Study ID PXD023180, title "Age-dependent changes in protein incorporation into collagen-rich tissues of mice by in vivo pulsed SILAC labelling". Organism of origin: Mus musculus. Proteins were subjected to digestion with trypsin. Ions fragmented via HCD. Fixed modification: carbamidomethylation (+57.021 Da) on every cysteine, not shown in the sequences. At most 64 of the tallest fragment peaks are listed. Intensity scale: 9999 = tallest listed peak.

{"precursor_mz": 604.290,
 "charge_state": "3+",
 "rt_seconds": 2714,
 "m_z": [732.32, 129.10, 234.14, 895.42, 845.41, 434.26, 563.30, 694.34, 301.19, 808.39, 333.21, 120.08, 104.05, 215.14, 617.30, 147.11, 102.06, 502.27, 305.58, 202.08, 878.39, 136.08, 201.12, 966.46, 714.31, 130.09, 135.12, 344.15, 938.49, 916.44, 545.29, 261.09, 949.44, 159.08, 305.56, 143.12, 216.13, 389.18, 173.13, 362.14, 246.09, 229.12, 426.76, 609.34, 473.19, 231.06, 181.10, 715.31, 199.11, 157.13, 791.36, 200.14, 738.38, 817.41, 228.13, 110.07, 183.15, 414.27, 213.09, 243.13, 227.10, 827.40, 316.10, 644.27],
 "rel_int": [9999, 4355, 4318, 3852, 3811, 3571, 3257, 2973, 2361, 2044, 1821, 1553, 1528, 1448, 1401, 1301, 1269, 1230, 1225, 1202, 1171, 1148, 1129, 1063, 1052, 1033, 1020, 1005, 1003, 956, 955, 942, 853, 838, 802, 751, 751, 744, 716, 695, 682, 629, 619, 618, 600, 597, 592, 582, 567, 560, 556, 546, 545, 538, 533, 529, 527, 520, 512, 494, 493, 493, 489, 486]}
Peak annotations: 102.06: imm. E, 104.05: imm. M, 129.10: y_1-H2O, 130.09: y_1-NH3, 147.11: y_1, 159.08: int. AS, 173.13: int. TV-CO, 201.12: int. TV, 202.08: int. SN, 215.14: int. EI-CO, 216.13: y_2-H2O, 229.12: int. ID, 231.06: int. DD, 234.14: y_2, 243.13: int. EI, 246.09: int. NM, 261.09: int. ME, 333.21: y_3, 344.15: int. IDD, 362.14: int. MET, 389.18: b_3, 434.26: y_4, 473.19: int. EIDD, 502.27: b_4, 545.29: y_5-H2O, 563.30: y_5, 617.30: b_5, 694.34: y_6, 714.31: b_6-H2O, 732.32: b_6, 791.36: y_7-NH3, 808.39: y_7, 817.41: a_7, 827.40: b_7-H2O, 845.41: b_7, 878.39: y_8-NH3, 895.42: y_8, 916.44: b_8, 966.46: y_9
Candidate: KMEIDDLASNMETVSK
Match probability: 99%
Alternatives: -
Mods: none | Elemental formula: C74H127N19O29S2 | Monoisotopic mass: 1809.8489 Da | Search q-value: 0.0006 | Protein match: Myosin-4 (Myh4, Q5SX39) | Organism: Mus musculus | Neutral mass: 1809.848 Da